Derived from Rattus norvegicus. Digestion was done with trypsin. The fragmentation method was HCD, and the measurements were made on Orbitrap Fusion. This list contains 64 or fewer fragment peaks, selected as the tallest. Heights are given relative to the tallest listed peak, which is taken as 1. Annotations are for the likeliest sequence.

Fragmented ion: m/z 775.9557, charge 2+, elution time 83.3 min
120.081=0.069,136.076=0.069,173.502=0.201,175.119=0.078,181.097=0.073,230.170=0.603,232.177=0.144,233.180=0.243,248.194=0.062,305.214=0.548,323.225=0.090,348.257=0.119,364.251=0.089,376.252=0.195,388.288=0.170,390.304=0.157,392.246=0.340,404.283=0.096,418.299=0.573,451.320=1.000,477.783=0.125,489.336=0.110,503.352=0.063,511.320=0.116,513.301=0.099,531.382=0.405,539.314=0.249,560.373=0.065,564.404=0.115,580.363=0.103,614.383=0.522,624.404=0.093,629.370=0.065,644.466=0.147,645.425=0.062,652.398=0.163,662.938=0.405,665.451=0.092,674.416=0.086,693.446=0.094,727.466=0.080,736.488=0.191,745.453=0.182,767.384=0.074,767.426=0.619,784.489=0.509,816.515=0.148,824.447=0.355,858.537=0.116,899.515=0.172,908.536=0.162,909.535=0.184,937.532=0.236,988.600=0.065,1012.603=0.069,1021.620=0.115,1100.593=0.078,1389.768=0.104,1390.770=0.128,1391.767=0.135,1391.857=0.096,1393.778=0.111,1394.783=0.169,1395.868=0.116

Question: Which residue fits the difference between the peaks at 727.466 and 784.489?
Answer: The match is glycine (G): gap 57.023, residue mass 57.021.

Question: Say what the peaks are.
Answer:
120.081  immonium F
136.076  immonium Y
305.214  tag ion
364.251  a1
392.246  b1
451.320  y1
511.320  a2
539.314  b2
614.383  y2
624.404  a3
652.398  b3
727.466  y3
767.426  b4
784.489  y4
824.447  b5
899.515  y5
909.535  a6
937.532  b6
1012.603  y6
1100.593  b7

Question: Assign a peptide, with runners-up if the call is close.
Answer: (+304.21)-SFLDGIYK(+304.21) (prob. 99%)

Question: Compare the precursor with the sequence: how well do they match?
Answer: The deviation from the calculated m/z of 775.9573 is -2.1 ppm.

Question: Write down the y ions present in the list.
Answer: y1, y2, y3, y4, y5 and y6.

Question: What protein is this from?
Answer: Myotubularin-related protein 12 (Mtmr12, Q5FVM6), residues 296 to 303.